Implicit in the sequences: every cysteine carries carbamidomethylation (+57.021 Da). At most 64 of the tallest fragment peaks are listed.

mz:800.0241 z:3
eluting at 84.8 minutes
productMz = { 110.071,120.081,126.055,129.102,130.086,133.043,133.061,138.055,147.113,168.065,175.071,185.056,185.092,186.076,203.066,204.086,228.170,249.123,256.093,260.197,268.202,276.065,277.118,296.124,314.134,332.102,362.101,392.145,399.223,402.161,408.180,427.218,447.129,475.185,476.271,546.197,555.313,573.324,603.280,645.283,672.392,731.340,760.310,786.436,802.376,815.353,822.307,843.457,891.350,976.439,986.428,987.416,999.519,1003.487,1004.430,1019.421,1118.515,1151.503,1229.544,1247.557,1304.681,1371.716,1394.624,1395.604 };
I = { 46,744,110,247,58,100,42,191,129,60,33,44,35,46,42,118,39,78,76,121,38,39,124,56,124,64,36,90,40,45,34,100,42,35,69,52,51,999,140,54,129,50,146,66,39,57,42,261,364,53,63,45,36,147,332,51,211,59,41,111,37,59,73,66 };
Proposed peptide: DSAQKDDMIFEDCGNVPSELK - 99%
Modified residues: only the fixed ones; Error: +1.7 ppm; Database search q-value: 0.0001; Organism: Bos taurus; Measured neutral mass: 2397.050 Da
Peaks accounted for:
- 573.324: y5
- 120.081: imm F
- 891.350: b8
- 1004.430: b9
- 843.457: y8
- 129.102: y1-H2O
- 1118.515: y10
- 1003.487: y9
- 760.310: b7
- 147.113: y1
- 672.392: y6
- 314.134: internal-PSE
- 277.118: internal-FE
- 260.197: y2
- 1247.557: y11
- 427.218: internal-PSEL
- 133.043: imm C(cam)
- 392.145: internal-FED
- 249.123: internal-FE-CO
- 256.093: b3-H2O
- 1394.624: y12
- 476.271: y4
- 786.436: y7
- 332.102: internal-CGN
- 986.428: b9-H2O
- 1151.503: b10
- 130.086: y1-NH3
- 296.124: internal-PSE-H2O
- 645.283: b6
- 976.439: a9
- 555.313: y5-H2O
- 402.161: b4
- 987.416: b9-NH3
- 185.056: b2-H2O
- 447.129: internal-DCGN
- 203.066: b2
- 1229.544: y11-H2O
- 276.065: internal-DC
- 362.101: internal-DDM
- 185.092: internal-PS
- 475.185: internal-DDMI
- 175.071: a2

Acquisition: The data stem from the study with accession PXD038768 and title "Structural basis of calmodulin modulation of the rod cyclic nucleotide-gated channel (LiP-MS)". In terms of species, the sample is from Bos taurus. Proteolysis was carried out with trypsin. Peptides were fragmented with HCD and the spectra were recorded on Orbitrap Exploris 480.